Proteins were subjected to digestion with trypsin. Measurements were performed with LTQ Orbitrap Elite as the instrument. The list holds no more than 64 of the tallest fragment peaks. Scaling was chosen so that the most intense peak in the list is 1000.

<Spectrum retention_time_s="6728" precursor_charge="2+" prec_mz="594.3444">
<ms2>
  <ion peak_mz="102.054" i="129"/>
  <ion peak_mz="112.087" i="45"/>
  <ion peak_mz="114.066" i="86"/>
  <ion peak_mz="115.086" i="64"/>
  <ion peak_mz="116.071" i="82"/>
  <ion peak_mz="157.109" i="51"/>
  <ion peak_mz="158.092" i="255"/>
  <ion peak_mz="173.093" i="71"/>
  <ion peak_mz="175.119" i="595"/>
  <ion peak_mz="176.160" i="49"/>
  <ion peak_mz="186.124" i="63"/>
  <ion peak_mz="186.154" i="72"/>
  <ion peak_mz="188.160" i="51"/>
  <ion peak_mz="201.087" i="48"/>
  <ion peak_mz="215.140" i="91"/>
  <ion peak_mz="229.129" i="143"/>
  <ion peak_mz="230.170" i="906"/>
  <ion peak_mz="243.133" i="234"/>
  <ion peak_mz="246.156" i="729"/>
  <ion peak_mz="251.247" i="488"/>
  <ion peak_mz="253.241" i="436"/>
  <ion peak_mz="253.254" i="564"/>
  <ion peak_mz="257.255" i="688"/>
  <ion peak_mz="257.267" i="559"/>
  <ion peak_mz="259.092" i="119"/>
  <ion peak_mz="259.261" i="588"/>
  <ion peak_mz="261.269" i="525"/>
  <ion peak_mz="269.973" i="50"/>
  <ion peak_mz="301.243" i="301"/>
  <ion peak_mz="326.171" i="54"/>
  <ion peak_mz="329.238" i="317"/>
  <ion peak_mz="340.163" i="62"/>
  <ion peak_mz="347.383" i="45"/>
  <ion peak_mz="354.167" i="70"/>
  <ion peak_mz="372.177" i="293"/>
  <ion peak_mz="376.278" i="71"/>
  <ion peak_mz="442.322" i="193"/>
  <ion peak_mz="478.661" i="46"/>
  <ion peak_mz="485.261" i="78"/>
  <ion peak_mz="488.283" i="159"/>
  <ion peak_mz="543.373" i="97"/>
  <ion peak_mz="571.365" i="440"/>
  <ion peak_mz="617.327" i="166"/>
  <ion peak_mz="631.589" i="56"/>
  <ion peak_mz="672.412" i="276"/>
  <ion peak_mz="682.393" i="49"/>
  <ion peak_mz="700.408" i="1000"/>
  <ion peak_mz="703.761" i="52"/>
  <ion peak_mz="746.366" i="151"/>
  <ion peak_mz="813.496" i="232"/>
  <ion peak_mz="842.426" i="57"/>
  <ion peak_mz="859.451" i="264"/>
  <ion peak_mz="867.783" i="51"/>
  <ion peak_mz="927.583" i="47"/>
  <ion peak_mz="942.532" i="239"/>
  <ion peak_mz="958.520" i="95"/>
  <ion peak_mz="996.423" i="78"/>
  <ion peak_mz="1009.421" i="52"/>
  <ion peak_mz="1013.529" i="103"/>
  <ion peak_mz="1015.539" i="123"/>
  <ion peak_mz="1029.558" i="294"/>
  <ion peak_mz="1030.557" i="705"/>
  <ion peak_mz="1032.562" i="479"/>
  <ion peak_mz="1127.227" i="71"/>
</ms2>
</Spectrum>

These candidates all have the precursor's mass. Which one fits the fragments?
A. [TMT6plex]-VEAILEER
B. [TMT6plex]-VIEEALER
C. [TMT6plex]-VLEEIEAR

C, sequence [TMT6plex]-VLEEIEAR. Count of matched b and y ions: 3 for A, 9 for B and 12 for C.

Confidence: 0.99
Peaks accounted for: 175.119 is y1+; 246.156 is y2+; 488.283 is y4+; 617.327 is y5+; 746.366 is y6+; 859.451 is y7+; 329.238 is b1+; 442.322 is b2+; 571.365 is b3+; 700.408 is b4+; 813.496 is b5+; 942.532 is b6+; 157.109 is y1-H2O+; 158.092 is y1-NH3+; 229.129 is y2-NH3+; 842.426 is y7-NH3+; 682.393 is b4-H2O+; 301.243 is a1+; 543.373 is a3+; 672.412 is a4+; 354.167 is int(LEE-H2O); 372.177 is int(LEE); 485.261 is int(LEEI); 102.054 is Imm-E; 112.087 is Imm-R-NH3; 230.170 is tag ion